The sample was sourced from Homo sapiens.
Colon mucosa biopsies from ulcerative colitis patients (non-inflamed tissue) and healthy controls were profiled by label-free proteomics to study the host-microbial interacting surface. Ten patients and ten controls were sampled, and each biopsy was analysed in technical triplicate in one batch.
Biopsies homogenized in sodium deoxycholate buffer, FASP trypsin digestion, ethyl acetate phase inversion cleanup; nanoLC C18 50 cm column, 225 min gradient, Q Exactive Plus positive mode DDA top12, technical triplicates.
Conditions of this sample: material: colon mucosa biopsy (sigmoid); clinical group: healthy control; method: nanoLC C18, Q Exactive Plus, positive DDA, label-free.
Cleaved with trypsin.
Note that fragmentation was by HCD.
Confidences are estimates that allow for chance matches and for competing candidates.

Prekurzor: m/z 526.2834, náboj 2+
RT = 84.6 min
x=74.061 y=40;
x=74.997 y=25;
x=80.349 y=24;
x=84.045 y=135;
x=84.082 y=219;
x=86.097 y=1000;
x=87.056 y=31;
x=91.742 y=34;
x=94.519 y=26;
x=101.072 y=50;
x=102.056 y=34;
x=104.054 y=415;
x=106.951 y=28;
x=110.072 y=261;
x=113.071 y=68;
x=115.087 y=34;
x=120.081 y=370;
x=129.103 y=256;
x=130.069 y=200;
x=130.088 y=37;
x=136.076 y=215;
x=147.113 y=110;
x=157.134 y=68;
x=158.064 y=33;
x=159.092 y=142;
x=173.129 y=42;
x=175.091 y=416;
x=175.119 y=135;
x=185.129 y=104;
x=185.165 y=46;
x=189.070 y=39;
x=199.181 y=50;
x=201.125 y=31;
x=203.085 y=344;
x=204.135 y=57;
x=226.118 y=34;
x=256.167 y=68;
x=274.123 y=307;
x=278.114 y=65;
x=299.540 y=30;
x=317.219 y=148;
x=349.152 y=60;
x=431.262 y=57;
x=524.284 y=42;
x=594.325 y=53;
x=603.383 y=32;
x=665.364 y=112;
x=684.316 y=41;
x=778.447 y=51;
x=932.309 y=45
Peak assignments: {"147.113": "y1", "204.135": "y2", "317.219": "y3", "431.262": "y4", "594.325": "y5", "665.364": "y6", "778.447": "y7", "203.085": "b2", "274.123": "b3", "129.103": "y1-H2O", "130.088": "y1-NH3", "175.091": "a2", "157.134": "int. AL-CO", "185.129": "int. AL", "256.167": "int. AAL", "278.114": "int. YN", "349.152": "int. AYN", "84.082": "immonium K-NH3", "86.097": "immonium L/I", "87.056": "immonium N", "104.054": "immonium M", "136.076": "immonium Y"}
ID: MAALAYNLGK (almost certain, 99%)
Molecular formula: C47H78N12O13S | Theoretical neutral mass: 1050.5532 Da | Precursor mass error: -0.9 ppm | Share of listed intensity explained: 67% | Organism: Homo sapiens | Neutral mass: 1050.552 Da